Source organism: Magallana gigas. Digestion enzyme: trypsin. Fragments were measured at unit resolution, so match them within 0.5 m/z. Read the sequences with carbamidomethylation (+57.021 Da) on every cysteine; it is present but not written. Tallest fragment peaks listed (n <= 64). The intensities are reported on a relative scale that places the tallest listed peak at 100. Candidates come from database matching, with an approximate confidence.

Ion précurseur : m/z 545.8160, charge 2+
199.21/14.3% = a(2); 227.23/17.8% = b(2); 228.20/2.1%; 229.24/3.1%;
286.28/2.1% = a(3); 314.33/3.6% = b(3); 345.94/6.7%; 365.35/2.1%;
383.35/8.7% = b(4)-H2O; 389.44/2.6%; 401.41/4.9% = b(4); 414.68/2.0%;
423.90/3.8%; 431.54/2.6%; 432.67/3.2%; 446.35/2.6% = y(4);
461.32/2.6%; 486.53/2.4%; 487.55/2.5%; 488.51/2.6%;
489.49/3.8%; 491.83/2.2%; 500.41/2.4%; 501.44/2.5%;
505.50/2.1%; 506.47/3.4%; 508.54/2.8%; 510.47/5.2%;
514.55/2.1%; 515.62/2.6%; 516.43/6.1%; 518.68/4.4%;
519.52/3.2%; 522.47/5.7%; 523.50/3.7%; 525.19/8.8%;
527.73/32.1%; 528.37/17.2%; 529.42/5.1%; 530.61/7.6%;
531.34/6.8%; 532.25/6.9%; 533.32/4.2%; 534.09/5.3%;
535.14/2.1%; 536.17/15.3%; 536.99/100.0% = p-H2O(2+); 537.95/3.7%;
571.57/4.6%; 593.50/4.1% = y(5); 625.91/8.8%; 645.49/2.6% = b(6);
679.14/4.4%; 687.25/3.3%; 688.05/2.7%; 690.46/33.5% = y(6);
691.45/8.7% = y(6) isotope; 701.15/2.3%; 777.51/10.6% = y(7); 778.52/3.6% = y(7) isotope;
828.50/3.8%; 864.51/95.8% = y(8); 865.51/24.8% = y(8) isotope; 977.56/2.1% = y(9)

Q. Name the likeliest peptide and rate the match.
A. LLSSPFGTLR, probability 99%

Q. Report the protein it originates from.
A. Transmembrane protein 115 (A0A8W8LWT2), residues 160 to 169 (other genes whose proteins hold it: 1).